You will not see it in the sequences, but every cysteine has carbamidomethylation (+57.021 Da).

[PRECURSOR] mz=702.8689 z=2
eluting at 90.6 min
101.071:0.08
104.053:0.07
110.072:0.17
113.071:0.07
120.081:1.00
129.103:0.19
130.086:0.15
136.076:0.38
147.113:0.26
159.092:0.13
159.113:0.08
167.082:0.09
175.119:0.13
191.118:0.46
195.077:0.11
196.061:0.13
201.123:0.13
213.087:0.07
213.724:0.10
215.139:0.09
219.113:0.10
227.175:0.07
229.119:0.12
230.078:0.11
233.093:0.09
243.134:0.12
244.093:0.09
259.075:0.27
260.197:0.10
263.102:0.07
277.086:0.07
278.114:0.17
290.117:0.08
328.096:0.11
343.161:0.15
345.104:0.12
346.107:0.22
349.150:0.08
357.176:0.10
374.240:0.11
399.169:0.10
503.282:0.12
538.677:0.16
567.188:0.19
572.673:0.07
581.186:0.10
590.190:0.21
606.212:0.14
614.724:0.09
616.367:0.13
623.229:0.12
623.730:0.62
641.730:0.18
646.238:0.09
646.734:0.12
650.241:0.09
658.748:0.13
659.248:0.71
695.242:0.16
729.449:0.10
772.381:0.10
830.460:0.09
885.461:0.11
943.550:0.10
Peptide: AFDNDLLIENLK
Certainty: probable, 95%
Modified residues: none; Formula: C63H101N15O21; Precursor mass error: -4.6 ppm; Bond coverage: 7 of 11; Protein match: Uridine kinase (udk, P67410); Protein positions: 63-74; Cleavage: one end was not made by the enzyme
Ion assignments:
imm(F)	120.081
y1-H2O+	129.103
y1-NH3+	130.086
y1+	147.113
a2+	191.118
b2+	219.113
y2+	260.197
int. NDL	343.161
int. DND	345.104
int. IEN	357.176
y3+	374.240
y4+	503.282
y5+	616.367
y6+	729.449

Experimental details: Organism(s): Staphylococcus aureus. Experimental condition: strain: SA191REV (sequence type 239); material: cells; medium: LB. Cleavage enzyme: trypsin. Note that the instrument was Q Exactive HF.